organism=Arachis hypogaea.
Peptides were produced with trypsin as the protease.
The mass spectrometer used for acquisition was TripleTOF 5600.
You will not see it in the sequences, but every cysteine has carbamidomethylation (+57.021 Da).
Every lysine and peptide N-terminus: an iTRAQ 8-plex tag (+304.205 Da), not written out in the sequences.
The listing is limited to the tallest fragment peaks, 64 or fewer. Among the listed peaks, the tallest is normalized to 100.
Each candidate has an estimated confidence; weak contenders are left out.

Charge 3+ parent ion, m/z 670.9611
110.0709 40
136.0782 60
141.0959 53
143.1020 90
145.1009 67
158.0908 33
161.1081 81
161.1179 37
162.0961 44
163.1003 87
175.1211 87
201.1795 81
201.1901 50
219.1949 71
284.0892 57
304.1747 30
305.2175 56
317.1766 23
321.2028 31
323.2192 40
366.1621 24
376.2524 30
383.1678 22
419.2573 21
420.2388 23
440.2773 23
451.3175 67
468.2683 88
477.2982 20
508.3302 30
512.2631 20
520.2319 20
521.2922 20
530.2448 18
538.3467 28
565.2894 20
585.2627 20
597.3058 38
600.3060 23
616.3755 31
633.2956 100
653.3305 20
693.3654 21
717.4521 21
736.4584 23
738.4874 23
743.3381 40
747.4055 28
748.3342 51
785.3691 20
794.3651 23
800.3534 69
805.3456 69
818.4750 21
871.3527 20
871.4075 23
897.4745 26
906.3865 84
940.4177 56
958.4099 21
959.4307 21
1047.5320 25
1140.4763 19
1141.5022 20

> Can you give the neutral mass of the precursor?
Taking the proton mass 1.00728 off the m/z and then multiplying by 3 gives 2009.861 Da.

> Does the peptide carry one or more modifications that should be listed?
No modifications to list.

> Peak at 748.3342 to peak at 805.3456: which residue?
Delta = 57.0114; match: glycine (G) (residue mass 57.0215).

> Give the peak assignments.
175.1211 (y1 +R), 633.2956 (y5), 748.3342 (y6 +D), 805.3456 (y7 +G), 906.3865 (y8 +T), 1140.4763 (y10 +SF), 468.2683 (b1 +Y), 743.3381 (b3 +CD), 800.3534 (b4 +G), 871.4075 (b5 +A), 958.4099 (b6 +S), 158.0908 (y1-NH3), 940.4177 (b6-H2O), 440.2773 (a1), 600.3060 (a2), 136.0782 (imm Y)

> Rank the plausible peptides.
1. YCDGASFTGDSQNER [high, 99%]